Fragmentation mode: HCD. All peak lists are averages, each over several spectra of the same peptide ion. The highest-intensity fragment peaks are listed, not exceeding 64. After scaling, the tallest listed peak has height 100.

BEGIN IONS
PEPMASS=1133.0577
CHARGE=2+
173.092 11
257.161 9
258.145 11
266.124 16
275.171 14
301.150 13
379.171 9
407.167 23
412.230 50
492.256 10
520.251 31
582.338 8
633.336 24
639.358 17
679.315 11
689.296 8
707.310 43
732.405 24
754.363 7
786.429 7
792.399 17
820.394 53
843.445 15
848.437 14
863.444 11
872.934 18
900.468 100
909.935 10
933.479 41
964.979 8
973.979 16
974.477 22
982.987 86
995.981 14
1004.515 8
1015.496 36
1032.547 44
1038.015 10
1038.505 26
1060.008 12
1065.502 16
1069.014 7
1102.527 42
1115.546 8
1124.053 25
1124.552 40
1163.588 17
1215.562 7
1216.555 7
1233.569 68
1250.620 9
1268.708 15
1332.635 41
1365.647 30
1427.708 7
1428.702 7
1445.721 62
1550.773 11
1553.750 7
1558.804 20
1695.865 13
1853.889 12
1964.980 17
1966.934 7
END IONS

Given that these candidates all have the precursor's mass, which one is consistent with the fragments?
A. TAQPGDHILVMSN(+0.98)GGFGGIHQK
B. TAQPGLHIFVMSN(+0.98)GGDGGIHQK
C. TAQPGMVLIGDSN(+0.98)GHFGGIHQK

Option A.

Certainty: 99%
Matched peaks:
275.171 → y2 +QK
412.230 → y3 +H
582.338 → y5 +GI
639.358 → y6 +G
786.429 → y7 +F
843.445 → y8 +G
900.468 → y9 +G
1015.496 → y10 +N(+0.98)
1102.527 → y11 +S
1233.569 → y12 +M
1332.635 → y13 +V
1445.721 → y14 +L
1558.804 → y15 +I
1695.865 → y16 +H
848.437 → y16^2+
1964.980 → y19 +PGD
982.987 → y19^2+
173.092 → b2 +TA
301.150 → b3 +Q
707.310 → b7
820.394 → b8 +I
933.479 → b9 +L
1032.547 → b10 +V
1163.588 → b11 +M
1250.620 → b12 +S
1365.647 → b13 +N(+0.98)
1853.889 → b19
995.981 → b20^2+ +H
1060.008 → b21^2+ +Q
257.161 → y2-18
258.145 → y2-17
1215.562 → y12-18
1427.708 → y14-18
1428.702 → y14-17
973.979 → y19-18^2+
974.477 → y19-17^2+
1038.015 → y20-18^2+
1038.505 → y20-17^2+
689.296 → b7-18
679.315 → a7
792.399 → a8
1124.053 → p-18^2+
1124.552 → p-17^2+
266.124 → int HQ
407.167 → int PGDH
520.251 → int PGDHI
633.336 → int PGDHIL
1216.555 → y12-18 isotope